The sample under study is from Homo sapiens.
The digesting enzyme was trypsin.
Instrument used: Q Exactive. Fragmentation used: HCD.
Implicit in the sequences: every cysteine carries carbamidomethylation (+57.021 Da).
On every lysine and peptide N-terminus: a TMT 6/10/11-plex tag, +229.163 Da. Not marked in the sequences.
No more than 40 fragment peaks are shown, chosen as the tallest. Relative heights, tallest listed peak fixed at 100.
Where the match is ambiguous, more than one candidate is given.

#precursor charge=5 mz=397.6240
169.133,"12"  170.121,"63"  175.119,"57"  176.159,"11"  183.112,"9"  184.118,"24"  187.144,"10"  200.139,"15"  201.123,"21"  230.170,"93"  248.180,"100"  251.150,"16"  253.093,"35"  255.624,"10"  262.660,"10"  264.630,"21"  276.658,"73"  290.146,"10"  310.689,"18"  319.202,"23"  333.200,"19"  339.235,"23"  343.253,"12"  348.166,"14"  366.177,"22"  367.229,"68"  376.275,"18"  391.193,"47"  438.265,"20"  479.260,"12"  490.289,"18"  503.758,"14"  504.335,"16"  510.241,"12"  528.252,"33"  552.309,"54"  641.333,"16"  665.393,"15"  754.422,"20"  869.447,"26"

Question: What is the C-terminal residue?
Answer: Arginine (R)

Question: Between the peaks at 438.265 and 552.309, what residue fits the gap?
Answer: The step is 114.044; asparagine (N) has residue mass 114.043 and matches it.

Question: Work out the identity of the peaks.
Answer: y1+ +R (175.119) | y2+ +D (290.146) | y3+ +T (391.193) | y4+ +H (528.252) | y4++ (264.630) | y5+ +I (641.333) | y6+ +L (754.422) | y7+ +D (869.447) | y8++ +H (503.758) | b1+ +H (367.229) | b1++ (184.118) | b2+ +A (438.265) | b3+ +N (552.309) | b3++ (276.658) | b4+ +I (665.393) | b4++ (333.200) | y4-H2O+ (510.241) | y4-H2O++ (255.624) | a1+ (339.235) | int. VT-H2O (183.112) | int. VT (201.123) | int. LH (251.150) | int. HD (253.093) | int. LHD (366.177) | int. LHDL (479.260) | intact tag (230.170)

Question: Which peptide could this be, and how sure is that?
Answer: HANIVTLHDLIHTDR (very high, 99%)

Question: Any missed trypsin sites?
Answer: None were missed.